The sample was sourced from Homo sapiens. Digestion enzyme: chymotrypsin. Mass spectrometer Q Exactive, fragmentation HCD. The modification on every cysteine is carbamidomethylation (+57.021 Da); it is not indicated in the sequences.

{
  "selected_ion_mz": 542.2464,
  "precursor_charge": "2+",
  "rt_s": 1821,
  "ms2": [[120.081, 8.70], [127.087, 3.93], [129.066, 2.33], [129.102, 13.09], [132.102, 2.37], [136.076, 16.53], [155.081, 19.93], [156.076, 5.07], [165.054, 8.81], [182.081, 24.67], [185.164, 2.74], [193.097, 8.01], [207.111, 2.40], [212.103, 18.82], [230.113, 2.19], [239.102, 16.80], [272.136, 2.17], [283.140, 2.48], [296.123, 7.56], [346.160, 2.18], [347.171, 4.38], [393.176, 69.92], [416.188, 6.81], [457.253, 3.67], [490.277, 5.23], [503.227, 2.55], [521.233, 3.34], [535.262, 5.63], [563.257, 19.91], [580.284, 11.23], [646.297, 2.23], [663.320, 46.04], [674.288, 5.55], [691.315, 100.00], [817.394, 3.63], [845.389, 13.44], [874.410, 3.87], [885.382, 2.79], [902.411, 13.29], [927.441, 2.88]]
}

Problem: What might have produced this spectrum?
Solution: RDSGFQPGGY
Match confidence: 0.99
Alternatives: none

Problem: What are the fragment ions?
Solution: immonium F (120.081), int. PG-28 (127.087), immonium Y (136.076), int. PG (155.081), y1 (182.081), int. PGG (212.103), y2 (239.102), b2 (272.136), int. QPG (283.140), y3 (296.123), b6(2+) (346.160), y4 (393.176), b4 (416.188), y5 (521.233), a5 (535.262), b5 (563.257), a6 (663.320), b6-17 (674.288), b6 (691.315), a8 (817.394), b8 (845.389), a9 (874.410), b9-17 (885.382), b9 (902.411)

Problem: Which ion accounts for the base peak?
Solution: What appears at m/z 691.315 is b6, namely the first 6 residues (RDSGFQ), charge 1+.